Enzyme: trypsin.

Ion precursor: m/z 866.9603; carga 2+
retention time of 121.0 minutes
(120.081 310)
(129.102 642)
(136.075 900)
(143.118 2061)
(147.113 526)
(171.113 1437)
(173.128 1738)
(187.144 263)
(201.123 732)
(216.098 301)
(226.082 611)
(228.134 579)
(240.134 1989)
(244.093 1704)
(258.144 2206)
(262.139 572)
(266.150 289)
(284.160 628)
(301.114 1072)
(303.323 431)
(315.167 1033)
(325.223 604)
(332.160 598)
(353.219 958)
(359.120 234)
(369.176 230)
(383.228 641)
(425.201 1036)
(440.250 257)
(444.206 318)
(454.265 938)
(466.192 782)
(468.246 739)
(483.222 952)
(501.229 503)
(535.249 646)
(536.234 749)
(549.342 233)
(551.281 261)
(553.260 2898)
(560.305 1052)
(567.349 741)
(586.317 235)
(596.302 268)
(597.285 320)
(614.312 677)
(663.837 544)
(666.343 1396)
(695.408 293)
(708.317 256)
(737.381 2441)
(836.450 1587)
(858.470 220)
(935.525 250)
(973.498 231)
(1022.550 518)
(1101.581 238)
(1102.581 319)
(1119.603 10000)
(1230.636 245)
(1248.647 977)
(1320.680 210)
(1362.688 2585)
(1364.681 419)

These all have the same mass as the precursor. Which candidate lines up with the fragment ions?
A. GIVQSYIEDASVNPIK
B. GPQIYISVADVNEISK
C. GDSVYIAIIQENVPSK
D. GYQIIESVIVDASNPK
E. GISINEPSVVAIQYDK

Option E. Match counts for b and y ions: 3 for A, 2 for B, 1 for C, 1 for D and 16 for E.

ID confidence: confident
What each peak is:
129.102	y1-H2O
136.075	Imm-Y
143.118	a2
147.113	y1
171.113	b2
173.128	internal IS-CO
201.123	internal IS
216.098	internal NE-CO
226.082	internal NE-H2O
228.134	internal IN
240.134	b3-H2O
244.093	internal NE
258.144	b3
262.139	y2
266.150	internal PSV-H2O
284.160	internal PSV
315.167	internal SIN
353.219	b4-H2O
383.228	internal PSVV
425.201	y3
444.206	internal SINE
454.265	internal PSVVA
468.246	b5-NH3
535.249	y4-H2O
536.234	y4-NH3
553.260	y4
560.305	y10++
567.349	internal PSVVAI
586.317	a6
596.302	b6-H2O
597.285	b6-NH3
614.312	b6
666.343	y5
737.381	y6
836.450	y7
935.525	y8
1022.550	y9
1102.581	y10-NH3
1119.603	y10
1230.636	y11-H2O
1248.647	y11
1362.688	y12